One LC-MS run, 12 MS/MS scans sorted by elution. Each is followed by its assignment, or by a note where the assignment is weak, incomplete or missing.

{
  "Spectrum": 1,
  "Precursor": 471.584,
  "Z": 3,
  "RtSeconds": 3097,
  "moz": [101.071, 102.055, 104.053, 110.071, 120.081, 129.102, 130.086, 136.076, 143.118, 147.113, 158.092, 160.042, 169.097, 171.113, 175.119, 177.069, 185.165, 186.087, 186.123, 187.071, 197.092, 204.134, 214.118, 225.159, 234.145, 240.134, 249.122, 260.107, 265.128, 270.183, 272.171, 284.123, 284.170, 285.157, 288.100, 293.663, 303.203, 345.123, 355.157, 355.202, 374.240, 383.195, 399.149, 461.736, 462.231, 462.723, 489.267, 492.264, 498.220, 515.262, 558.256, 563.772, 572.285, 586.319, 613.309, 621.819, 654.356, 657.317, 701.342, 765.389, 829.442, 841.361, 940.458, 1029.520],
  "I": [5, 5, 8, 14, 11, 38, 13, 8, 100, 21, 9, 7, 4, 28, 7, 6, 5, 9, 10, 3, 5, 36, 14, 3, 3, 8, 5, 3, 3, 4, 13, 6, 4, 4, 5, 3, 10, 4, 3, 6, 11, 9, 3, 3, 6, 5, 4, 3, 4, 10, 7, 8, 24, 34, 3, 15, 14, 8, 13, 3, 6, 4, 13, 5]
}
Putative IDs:
1) GIVNAT(fo)KDPDAVGK (probable)
Peak annotations: 143.118 [a(2)], 129.102 [y(1)-H2O], 204.134 [y(2)], 586.319 [y(6)], 171.113 [b(2)], 572.285 [y(11)++], 147.113 [y(1)], 621.819 [y(12)++], 214.118 [int. VN], 130.086 [y(1)-NH3], 701.342 [y(7)], 374.240 [y(4)], 515.262 [y(10)++], 303.203 [y(3)], 186.123 [y(2)-H2O], 158.092 [int. NA-CO], 186.087 [int. NA], 383.195 [int. PDAV], 563.772 [y(11)-NH3++], 284.123 [int. PDA], 829.442 [y(8)], 1029.520 [y(10)], 285.157 [int. VNA], 489.267 [y(5)], 270.183 [b(3)], 613.309 [y(12)-NH3++], 399.149 [int. DPDA], 187.071 [int. DA], 293.663 [y(6)++]

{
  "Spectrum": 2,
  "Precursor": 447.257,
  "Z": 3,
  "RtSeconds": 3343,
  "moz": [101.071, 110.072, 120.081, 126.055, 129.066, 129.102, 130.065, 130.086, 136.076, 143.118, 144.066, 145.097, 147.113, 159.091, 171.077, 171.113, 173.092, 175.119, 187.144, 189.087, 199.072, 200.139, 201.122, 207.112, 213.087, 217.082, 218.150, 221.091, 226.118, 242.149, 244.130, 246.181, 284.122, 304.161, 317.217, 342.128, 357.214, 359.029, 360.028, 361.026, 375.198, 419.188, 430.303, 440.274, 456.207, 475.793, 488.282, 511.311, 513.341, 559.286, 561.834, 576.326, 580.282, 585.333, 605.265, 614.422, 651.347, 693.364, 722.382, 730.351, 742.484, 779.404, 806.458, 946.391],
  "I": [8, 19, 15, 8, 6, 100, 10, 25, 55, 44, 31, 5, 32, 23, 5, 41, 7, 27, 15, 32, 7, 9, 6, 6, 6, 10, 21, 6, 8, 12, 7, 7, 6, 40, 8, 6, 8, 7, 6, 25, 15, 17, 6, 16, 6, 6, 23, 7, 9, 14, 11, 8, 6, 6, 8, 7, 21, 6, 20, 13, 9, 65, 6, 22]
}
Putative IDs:
1) AVEDK(cam)NIGPLVK (outside chance)
Peak annotations: 129.102 [y(1)-H2O], 143.118 [a(2)], 171.113 [b(2)], 147.113 [y(1)], 130.086 [y(1)-NH3], 513.341 [y(5)], 576.326 [y(10)-H2O++], 246.181 [y(2)], 585.333 [y(10)++]

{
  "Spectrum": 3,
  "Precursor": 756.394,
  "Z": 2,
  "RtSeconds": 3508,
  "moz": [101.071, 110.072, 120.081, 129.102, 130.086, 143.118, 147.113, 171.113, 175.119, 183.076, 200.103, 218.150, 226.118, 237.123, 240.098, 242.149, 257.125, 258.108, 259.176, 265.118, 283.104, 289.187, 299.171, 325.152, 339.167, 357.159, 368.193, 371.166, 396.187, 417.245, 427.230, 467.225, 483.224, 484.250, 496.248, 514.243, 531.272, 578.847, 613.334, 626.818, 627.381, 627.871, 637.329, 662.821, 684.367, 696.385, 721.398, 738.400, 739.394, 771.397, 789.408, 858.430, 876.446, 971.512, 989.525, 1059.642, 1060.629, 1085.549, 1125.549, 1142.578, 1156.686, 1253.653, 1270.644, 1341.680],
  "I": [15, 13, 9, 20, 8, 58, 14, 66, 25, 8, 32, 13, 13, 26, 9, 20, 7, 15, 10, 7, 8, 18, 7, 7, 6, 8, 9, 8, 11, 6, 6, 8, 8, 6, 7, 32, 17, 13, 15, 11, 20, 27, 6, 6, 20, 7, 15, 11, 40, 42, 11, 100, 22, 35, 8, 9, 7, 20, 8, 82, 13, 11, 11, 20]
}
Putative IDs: no peptide assigned

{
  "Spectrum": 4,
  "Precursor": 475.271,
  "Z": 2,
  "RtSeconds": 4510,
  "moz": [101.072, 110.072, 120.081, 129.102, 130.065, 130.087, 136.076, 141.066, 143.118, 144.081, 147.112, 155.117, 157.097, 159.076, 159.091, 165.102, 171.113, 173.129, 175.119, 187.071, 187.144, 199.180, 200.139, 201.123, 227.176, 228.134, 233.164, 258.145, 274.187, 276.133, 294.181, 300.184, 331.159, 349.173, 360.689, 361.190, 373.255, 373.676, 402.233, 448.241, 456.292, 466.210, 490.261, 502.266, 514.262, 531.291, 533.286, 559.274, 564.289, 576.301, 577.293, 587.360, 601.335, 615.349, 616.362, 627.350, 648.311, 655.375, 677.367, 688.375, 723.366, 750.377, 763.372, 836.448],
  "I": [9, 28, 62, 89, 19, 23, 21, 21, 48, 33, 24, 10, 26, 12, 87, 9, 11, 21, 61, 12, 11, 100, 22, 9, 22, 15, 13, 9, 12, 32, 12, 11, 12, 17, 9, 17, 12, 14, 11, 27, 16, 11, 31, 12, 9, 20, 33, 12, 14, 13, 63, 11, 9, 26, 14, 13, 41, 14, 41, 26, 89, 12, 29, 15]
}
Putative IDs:
1) IIFQVS(fo)SK (uncertain)
2) IIFQVSS(fo)K (uncertain)
Peak annotations (best match): 199.180 [a(2)], 129.102 [y(1)-H2O], 723.366 [y(6)], 120.081 [imm F], 448.241 [y(4)], 147.112 [y(1)], 130.087 [y(1)-NH3], 227.176 [b(2)], 349.173 [y(3)], 836.448 [y(7)], 576.301 [y(5)], 331.159 [y(3)-H2O], 559.274 [y(5)-NH3], 101.072 [imm Q]

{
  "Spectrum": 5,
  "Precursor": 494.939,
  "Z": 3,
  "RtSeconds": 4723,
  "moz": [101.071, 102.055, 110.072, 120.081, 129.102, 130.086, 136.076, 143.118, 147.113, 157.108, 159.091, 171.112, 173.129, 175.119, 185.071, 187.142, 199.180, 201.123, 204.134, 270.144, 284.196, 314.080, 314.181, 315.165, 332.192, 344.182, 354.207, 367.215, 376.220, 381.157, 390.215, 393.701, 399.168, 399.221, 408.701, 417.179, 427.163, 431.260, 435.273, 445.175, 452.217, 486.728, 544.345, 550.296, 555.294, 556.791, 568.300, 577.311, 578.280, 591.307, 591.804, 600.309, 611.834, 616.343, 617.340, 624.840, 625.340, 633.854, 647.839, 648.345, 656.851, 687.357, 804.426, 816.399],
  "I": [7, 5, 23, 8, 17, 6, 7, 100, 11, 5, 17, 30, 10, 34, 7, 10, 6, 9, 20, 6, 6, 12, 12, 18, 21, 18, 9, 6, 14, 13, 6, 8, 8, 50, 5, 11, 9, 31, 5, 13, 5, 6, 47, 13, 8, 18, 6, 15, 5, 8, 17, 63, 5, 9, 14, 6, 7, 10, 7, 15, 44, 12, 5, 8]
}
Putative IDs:
1) GLLSSLDHTS(fo)IRR (outside chance)
2) GLLSSLDHT(fo)SIRR (outside chance)
Peak annotations (best match): 143.118 [a(2)], 600.309 [y(10)++], 399.221 [y(6)++], 656.851 [y(11)++], 175.119 [y(1)], 171.112 [b(2)], 110.072 [imm H], 556.791 [y(9)++], 173.129 [int. LS-CO], 201.123 [int. LS], 591.307 [y(10)-H2O++], 647.839 [y(11)-H2O++], 284.196 [b(3)], 390.215 [y(6)-H2O++], 157.108 [y(1)-H2O]

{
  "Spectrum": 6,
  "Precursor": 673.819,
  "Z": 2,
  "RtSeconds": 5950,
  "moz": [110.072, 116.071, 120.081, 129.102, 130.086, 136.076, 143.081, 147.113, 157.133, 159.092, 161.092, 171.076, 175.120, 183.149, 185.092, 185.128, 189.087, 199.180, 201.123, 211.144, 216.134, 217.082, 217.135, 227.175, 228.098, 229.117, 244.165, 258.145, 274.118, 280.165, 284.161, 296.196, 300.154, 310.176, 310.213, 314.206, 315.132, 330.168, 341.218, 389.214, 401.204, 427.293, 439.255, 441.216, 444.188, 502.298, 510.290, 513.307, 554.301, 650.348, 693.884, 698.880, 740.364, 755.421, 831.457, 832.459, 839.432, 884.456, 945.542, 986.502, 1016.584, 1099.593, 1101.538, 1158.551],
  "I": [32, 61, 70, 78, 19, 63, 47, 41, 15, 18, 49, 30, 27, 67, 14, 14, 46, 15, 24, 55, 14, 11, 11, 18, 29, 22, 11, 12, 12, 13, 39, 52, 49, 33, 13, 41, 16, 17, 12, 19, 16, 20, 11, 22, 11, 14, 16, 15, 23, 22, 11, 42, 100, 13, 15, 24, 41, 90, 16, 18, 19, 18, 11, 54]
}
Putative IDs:
1) STGS(fo)FVGELMYK (probable)
Peak annotations: 740.364 [y(6)], 129.102 [y(1)-H2O], 120.081 [imm F], 136.076 [imm Y], 1158.551 [y(10)], 300.154 [int. GEL], 161.092 [a(2)], 189.087 [b(2)], 147.113 [y(1)], 839.432 [y(7)], 310.176 [y(2)], 171.076 [b(2)-H2O], 228.098 [b(3)-H2O], 554.301 [y(4)], 441.216 [y(3)], 130.086 [y(1)-NH3], 986.502 [y(8)], 1101.538 [y(9)]

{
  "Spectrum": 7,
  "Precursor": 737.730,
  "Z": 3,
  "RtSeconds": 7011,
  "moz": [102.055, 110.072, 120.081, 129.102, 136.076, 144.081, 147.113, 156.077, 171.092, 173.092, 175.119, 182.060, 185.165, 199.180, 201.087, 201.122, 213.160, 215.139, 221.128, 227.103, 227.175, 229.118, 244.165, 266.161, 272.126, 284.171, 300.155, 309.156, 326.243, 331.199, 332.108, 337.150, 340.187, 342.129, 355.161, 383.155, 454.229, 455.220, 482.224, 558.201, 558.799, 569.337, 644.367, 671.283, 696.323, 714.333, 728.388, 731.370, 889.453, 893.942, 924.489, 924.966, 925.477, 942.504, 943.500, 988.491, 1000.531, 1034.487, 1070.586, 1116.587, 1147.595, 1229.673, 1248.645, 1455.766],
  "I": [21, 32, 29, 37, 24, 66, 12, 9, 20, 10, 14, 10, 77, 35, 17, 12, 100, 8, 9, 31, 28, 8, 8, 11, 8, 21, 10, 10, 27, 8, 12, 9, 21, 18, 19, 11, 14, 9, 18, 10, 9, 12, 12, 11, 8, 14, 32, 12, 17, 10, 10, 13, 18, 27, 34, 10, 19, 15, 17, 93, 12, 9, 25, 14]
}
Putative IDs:
1) VLIVSEDPELPYMRPPLS(fo)K (outside chance)
Peak annotations: 213.160 [b(2)], 1116.587 [y(9)], 185.165 [a(2)], 129.102 [y(1)-H2O], 728.388 [y(12)++], 326.243 [b(3)], 136.076 [imm Y], 102.055 [imm E], 340.187 [int. PEL], 342.129 [int. EDP], 1455.766 [y(12)], 332.108 [int. SED], 569.337 [y(5)], 147.113 [y(1)], 893.942 [y(15)++], 1229.673 [y(10)], 558.799 [y(9)++]

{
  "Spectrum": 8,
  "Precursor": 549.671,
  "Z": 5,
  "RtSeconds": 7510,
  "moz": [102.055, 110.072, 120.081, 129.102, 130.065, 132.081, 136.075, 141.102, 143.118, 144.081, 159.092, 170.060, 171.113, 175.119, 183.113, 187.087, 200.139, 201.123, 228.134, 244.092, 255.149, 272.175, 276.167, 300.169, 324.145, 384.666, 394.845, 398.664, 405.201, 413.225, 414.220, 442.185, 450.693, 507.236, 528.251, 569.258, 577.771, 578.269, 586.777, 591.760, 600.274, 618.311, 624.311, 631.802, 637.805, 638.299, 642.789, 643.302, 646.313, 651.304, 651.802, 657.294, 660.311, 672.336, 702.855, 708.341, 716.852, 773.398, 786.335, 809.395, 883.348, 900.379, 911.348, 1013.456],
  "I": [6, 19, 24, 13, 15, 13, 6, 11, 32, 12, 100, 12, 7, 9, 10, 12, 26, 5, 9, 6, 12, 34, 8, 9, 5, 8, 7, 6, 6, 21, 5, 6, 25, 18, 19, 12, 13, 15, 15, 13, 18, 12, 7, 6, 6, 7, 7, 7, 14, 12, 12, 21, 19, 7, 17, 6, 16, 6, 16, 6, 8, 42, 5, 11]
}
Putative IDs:
1) GIWHNYDK(cam)TFLIWINEEDHTR (outside chance)
2) (cam)-GIWHNYDKTFLIWINEEDHTR (outside chance)
3) GIWH(cam)NYDKTFLIWINEEDHTR (outside chance)
Peak annotations (best match): 159.092 [imm W], 900.379 [y(7)], 272.175 [int. IW-CO], 143.118 [a(2)], 200.139 [int. IN-CO], 450.693 [y(7)++], 120.081 [imm F], 413.225 [y(3)], 657.294 [y(5)], 660.311 [b(10)++], 110.072 [imm H], 528.251 [y(4)], 507.236 [y(8)++], 600.274 [y(9)++], 786.335 [y(6)], 716.852 [b(11)++], 578.269 [b(9)-NH3++], 586.777 [b(9)++], 591.760 [y(9)-NH3++], 577.771 [b(9)-H2O++], 651.802 [b(10)-NH3++], 651.304 [b(10)-H2O++], 1013.456 [y(8)], 300.169 [int. IW], 228.134 [int. IN], 175.119 [y(1)], 883.348 [y(7)-NH3], 276.167 [y(2)], 384.666 [y(6)-H2O++], 171.113 [b(2)], 136.075 [imm Y], 102.055 [imm E], 708.341 [b(11)-NH3++], 244.092 [int. NE], 773.398 [b(12)++], 324.145 [int. WH]

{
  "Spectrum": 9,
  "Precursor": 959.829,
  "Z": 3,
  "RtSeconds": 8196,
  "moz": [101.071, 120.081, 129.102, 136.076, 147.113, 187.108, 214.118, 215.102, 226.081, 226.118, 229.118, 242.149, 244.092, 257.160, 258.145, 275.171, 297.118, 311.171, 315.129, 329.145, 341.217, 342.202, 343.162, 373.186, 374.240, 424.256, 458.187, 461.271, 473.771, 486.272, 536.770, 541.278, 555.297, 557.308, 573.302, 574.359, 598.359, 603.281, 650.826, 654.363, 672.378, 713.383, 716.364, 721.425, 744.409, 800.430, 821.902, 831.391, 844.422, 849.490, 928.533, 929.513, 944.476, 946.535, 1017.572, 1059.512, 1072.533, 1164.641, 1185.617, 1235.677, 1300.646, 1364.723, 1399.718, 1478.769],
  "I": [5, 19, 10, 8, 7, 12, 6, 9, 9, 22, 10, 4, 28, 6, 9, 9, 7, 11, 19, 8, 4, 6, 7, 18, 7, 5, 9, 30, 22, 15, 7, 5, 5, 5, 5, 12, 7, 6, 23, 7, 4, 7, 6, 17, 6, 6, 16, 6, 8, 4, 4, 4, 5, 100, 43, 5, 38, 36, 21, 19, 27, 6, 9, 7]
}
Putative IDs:
1) AGLSLK(fo)DMDLIDVNEAFAPQFLSVQK (uncertain)
2) AGLS(fo)LKDMDLIDVNEAFAPQFLSVQK (outside chance)
Peak annotations (best match): 946.535 [y(8)], 1017.572 [y(9)], 1072.533 [b(10)], 1164.641 [y(10)], 461.271 [y(4)], 244.092 [int. NE], 1300.646 [b(12)], 650.826 [b(12)++], 473.771 [y(8)++], 226.118 [int. PQ], 1185.617 [b(11)], 315.129 [int. NEA], 1235.677 [y(11)], 120.081 [imm F], 373.186 [int. PQF], 721.425 [y(6)], 821.902 [b(15)++], 486.272 [int. PQFL], 574.359 [y(5)], 187.108 [int. SV], 311.171 [b(4)-H2O], 129.102 [y(1)-H2O], 229.118 [int. DL], 258.145 [y(2)-NH3], 1399.718 [b(13)], 226.081 [int. NE-H2O], 215.102 [int. DV], 275.171 [y(2)], 458.187 [int. DVNE], 329.145 [int. DVN], 844.422 [b(8)], 374.240 [y(3)], 297.118 [int. NEA-H2O], 598.359 [b(6)], 147.113 [y(1)], 713.383 [b(7)], 536.770 [b(10)++], 343.162 [int. VNE], 1478.769 [y(13)], 214.118 [int. VN], 257.160 [y(2)-H2O], 342.202 [int. DLI], 1364.723 [y(12)], 101.071 [a(2)], 424.256 [b(5)-H2O], 573.302 [int. PQFLS], 242.149 [b(3)], 849.490 [y(7)], 928.533 [y(8)-H2O], 929.513 [y(8)-NH3]

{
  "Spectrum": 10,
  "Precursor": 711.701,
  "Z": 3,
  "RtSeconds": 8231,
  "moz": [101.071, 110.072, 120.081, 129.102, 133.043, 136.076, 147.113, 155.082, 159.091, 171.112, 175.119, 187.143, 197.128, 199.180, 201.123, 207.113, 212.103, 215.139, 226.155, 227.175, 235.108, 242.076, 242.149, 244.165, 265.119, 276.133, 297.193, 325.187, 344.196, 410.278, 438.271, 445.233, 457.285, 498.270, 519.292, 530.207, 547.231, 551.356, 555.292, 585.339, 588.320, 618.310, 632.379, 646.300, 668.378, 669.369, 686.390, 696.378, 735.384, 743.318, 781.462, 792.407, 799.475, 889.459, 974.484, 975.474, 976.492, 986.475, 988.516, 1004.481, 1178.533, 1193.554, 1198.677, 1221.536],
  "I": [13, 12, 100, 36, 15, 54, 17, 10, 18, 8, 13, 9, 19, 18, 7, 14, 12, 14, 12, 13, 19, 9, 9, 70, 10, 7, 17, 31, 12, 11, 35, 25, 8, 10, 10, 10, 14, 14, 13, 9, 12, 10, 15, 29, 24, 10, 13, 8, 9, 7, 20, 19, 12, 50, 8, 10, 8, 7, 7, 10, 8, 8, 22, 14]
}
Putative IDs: unknown

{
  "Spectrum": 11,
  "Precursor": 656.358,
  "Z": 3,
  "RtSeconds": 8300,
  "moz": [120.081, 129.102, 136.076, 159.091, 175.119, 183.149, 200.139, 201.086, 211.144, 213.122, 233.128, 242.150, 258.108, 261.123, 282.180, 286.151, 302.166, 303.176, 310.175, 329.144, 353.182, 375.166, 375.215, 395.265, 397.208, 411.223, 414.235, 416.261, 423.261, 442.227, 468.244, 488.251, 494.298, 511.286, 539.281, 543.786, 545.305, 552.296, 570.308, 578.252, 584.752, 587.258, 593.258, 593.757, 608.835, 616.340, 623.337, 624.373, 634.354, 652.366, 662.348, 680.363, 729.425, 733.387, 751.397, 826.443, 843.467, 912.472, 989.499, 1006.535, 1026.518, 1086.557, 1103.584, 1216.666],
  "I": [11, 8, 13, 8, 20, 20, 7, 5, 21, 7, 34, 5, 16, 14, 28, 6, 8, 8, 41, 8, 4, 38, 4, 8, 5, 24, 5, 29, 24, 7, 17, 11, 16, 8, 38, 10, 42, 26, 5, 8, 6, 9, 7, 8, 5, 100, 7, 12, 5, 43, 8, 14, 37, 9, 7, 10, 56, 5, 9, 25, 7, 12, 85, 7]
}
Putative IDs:
1) (fo)-IAPLAEGALPYNLAELQR (probable)
Peak annotations: 616.340 [y(5)], 1103.584 [y(9)], 843.467 [y(7)], 652.366 [a(7)], 545.305 [y(4)], 310.175 [b(3)], 375.166 [int. PYN], 539.281 [int. PLAEGA], 729.425 [y(6)], 233.128 [int. PY-CO], 416.261 [y(3)], 282.180 [a(3)], 552.296 [y(9)++], 1006.535 [y(8)], 423.261 [b(4)], 411.223 [int. PLAE], 211.144 [int. PL], 175.119 [y(1)], 183.149 [int. PL-CO], 468.244 [int. PLAEG], 258.108 [int. AEG], 494.298 [b(5)], 680.363 [b(7)], 261.123 [int. PY], 136.076 [imm Y], 1086.557 [y(9)-NH3], 488.251 [int. LPYN], 826.443 [y(7)-NH3], 543.786 [y(9)-NH3++], 989.499 [y(8)-NH3], 733.387 [b(8)-H2O], 329.144 [int. AEGA], 662.348 [b(7)-H2O], 395.265 [a(4)], 303.176 [y(2)], 623.337 [b(6)], 1216.666 [y(10)], 213.122 [b(2)], 442.227 [int. AELQ], 751.397 [b(8)], 286.151 [y(2)-NH3], 201.086 [int. AE], 608.835 [y(10)++], 242.150 [int. LQ]

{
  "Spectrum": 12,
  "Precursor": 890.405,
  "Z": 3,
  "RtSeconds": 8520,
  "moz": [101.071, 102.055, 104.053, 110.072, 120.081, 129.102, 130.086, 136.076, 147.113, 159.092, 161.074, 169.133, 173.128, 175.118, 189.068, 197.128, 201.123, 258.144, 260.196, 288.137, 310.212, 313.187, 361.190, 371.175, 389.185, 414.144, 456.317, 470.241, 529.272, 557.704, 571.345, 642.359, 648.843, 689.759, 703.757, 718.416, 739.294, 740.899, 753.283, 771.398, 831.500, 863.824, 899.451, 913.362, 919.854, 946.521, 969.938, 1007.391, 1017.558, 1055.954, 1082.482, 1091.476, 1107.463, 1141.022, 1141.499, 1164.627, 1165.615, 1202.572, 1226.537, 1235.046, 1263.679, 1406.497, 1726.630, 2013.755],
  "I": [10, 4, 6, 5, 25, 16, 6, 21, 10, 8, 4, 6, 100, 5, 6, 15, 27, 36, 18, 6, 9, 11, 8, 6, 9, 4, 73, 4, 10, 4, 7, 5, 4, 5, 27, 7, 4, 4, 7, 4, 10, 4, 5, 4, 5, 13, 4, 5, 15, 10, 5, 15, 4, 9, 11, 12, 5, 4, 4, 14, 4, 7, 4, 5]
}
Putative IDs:
1) TVGMVAGDEESYEVFADLFDPVIK with a calcium ion in place of two protons (+37.947 Da); the site is not settled (probable)
Peak annotations: 173.128 [a(2)], 456.317 [y(4)], 258.144 [b(3)], 201.123 [b(2)], 120.081 [imm F], 136.076 [imm Y], 260.196 [y(2)], 129.102 [y(1)-H2O], 197.128 [int. PV], 1091.476 [y(19)++], 1017.558 [y(9)], 1235.046 [y(22)++], 946.521 [y(8)], 1164.627 [y(10)], 1055.954 [y(18)++], 147.113 [y(1)], 831.500 [y(7)], 1141.022 [y(20)++], 389.185 [b(4)], 310.212 [int. PVI], 361.190 [a(4)], 1406.497 [b(13)], 718.416 [y(6)], 571.345 [y(5)], 288.137 [int. VGM], 189.068 [int. GM], 371.175 [b(4)-H2O], 169.133 [int. PV-CO], 104.053 [imm M], 130.086 [y(1)-NH3], 1082.482 [y(19)-H2O++], 161.074 [int. GM-CO], 470.241 [b(5)-H2O], 1226.537 [y(22)-NH3++], 102.055 [imm E], 969.938 [y(16)++]

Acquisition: Source species: Mus musculus. Recorded for this sample: genotype: wild type; material: heart; extract: integral membrane fraction (carbonate-extracted); time: adult. Digestion: trypsin.